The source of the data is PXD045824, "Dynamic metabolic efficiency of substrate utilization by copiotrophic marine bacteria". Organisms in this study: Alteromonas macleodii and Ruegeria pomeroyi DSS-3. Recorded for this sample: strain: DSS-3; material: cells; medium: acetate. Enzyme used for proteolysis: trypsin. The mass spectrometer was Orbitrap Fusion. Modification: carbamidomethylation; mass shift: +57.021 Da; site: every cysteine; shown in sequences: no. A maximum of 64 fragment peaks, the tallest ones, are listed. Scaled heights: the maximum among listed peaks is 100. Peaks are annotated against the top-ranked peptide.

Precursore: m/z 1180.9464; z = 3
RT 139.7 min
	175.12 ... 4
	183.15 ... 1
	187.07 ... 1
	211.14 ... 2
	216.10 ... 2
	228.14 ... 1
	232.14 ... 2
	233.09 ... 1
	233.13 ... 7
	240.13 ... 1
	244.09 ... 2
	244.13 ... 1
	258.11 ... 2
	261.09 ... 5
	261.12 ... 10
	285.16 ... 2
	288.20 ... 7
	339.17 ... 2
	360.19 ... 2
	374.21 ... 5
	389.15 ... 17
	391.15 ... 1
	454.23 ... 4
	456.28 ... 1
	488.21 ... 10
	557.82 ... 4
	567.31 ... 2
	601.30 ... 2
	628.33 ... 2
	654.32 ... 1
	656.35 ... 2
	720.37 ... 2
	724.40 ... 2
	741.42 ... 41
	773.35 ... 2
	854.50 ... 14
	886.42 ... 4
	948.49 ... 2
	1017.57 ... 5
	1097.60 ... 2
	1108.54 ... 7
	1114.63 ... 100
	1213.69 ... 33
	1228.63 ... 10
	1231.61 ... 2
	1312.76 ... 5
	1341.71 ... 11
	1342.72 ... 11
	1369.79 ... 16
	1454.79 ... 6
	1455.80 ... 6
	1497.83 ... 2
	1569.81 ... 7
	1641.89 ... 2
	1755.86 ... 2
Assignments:
175.12 → y1
183.15 → internal LP-CO
187.07 → internal GE
211.14 → internal LP
216.10 → internal SQ
228.14 → internal QV
233.09 → a2
233.13 → internal PY-CO
244.09 → internal NE
244.13 → internal DK
258.11 → internal EQ
261.09 → b2
261.12 → internal PY
285.16 → internal QGV
288.20 → y2
360.19 → internal VPY
374.21 → internal PYL
389.15 → b3
454.23 → internal PLNE
456.28 → internal IDKV
488.21 → b4
557.82 → y9++
567.31 → internal PLNEL
601.30 → b5
724.40 → y6-NH3
741.42 → y6
773.35 → b7
854.50 → y7
886.42 → b8
1017.57 → y8
1097.60 → y9-NH3
1114.63 → y9
1213.69 → y10
1228.63 → b11
1312.76 → y11
1341.71 → b12
1342.72 → b12 isotope
1369.79 → y12
1454.79 → b13
1455.80 → b13 isotope
1497.83 → y13
1569.81 → b14
1641.89 → y15
1755.86 → b16
Candidate: MEQVLGDIDKVILDGEGSGSQGVVPYLPLNELR (leaning, 70%) or MEQVLGDIDKVILDSDGAGSQGVVPYLPLNELR (doubtful, 25%)